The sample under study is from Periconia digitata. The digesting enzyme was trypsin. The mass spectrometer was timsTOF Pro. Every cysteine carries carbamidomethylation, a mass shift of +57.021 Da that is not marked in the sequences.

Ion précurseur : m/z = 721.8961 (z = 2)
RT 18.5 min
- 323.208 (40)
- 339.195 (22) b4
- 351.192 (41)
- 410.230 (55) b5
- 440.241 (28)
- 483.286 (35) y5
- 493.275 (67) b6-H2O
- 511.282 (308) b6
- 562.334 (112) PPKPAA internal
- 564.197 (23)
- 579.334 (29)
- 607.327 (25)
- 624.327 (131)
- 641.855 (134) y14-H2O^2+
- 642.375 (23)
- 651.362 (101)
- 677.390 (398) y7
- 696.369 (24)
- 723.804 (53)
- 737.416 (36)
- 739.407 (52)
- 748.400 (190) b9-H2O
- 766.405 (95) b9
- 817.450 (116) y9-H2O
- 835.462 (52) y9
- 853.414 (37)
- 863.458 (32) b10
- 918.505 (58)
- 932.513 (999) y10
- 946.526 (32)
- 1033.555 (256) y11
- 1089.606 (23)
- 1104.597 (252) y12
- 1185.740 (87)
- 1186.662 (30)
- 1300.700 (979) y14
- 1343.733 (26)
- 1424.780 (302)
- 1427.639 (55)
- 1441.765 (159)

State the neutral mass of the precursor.
1441.778 Da; that is (m/z − 1.00728) times 2.

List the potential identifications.
AAPVATPSAPPKPAAP
Certainty: almost certain, 99%

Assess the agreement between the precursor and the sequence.
Taking 721.9037 as the calculated m/z, the error equals -10.6 ppm.

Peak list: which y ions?
y5, y7, y9, y10, y11, y12 and y14.

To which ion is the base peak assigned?
The signal at m/z 932.513 is annotated y10: the last 10 residues (PSAPPKPAAP), charge 1+.

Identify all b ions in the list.
b4, b5, b6, b9 and b10.